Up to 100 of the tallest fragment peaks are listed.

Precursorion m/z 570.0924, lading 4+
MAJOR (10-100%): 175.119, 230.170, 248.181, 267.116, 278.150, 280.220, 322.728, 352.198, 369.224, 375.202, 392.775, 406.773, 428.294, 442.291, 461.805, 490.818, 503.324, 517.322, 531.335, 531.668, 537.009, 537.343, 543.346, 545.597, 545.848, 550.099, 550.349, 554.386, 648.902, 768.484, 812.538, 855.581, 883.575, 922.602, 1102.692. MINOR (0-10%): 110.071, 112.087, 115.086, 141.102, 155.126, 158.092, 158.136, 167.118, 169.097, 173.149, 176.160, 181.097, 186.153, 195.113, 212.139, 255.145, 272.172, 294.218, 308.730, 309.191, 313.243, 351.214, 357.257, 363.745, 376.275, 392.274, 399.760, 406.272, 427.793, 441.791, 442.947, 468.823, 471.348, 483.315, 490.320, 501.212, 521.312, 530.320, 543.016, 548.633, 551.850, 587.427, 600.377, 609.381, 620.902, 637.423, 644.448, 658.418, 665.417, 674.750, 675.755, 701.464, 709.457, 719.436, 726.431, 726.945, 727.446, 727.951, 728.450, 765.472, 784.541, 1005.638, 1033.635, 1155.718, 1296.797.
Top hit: [+229.1629]-K[+229.1629]GPAAPPPT[+79.9663]PVK[+229.1629]PPR
Probability: 99%
Next best: none
PTMs: a TMT 6/10/11-plex tag on the N-terminus, a TMT 6/10/11-plex tag on K1, phosphorylation on T9 and a TMT 6/10/11-plex tag on K12 | Matched intensity: 53% | Bonds covered: 10 of 14 | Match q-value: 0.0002 | Species: Homo sapiens
Identified fragments:
  112.087 immonium R-NH3
  158.092 y1-NH3
  175.119 y1
  230.170 whole tag
  255.145 y2-NH3
  272.172 y2
  294.218 b1(2+)
  322.728 b2(2+)
  351.214 y3-H2O
  352.198 y3-NH3
  363.745 y4(2+)
  369.224 y3
  406.773 b4(2+)
  442.291 b5(2+)
  461.805 y6(2+)
  490.818 b6(2+)
  503.324 y7-H3PO4(2+)
  545.597 precursor-H3PO4(4+)
  545.848 precursor-H3PO4(4+) isotope
  551.850 y8-H3PO4(2+)
  554.386 internal PVK[+229.1629]
  587.427 b1
  600.377 y9-H3PO4(2+)
  644.448 b2
  648.902 y10-H3PO4(2+)
  709.457 y4-NH3
  727.446 b11-H3PO4(2+)
  727.951 b11-H3PO4(2+) isotope
  728.450 b11-H3PO4(2+) 2nd isotope
  784.541 a4
  812.538 b4
  855.581 a5
  883.575 b5
  922.602 y6
  1005.638 y7-H3PO4
  1102.692 y8-H3PO4
  1296.797 y10-H3PO4

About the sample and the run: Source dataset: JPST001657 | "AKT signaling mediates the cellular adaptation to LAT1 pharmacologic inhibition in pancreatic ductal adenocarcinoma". Organism of origin: Homo sapiens. Digestion: trypsin. The mass spectrometer used for acquisition was Q Exactive.